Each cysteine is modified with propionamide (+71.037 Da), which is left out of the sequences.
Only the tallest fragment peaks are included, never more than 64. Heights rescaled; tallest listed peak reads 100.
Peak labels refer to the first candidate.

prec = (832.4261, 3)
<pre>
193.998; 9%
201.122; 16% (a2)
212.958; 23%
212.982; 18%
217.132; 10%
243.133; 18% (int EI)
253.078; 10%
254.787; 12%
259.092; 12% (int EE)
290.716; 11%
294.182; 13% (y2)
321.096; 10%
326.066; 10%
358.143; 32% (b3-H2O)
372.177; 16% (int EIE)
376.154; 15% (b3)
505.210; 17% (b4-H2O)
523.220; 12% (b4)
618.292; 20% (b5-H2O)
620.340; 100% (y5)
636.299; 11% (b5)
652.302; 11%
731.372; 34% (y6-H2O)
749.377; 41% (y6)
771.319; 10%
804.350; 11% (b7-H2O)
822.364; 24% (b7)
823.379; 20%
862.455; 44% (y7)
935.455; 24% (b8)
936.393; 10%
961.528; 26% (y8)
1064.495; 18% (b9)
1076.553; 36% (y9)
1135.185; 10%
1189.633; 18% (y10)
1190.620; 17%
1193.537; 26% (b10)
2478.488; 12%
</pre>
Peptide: EVM(ox)FLGEIEEILDVIEPTQFK - high, 99%
Calculated monoisotopic mass: 2494.2553 Da | Explained intensity: 74% | Backbone bonds with an ion: 14 of 20 | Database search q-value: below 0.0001 | Source protein: Protein phosphatase 2 regulatory subunit B'alpha (PPP2R5A, A0AAA9T423) | Taxon: Bos taurus | Stretches of unproven order: E1-M3, G6-E7, P17-Q19, F20-K21

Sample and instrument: Sample source (organism): Bos taurus. Sample conditions: strain: German Holstein; material: kidney cortex and medulla; medium: total mixed ration, 15% crude protein. enzyme=trypsin. What were the spectra measured on? Q Exactive HF.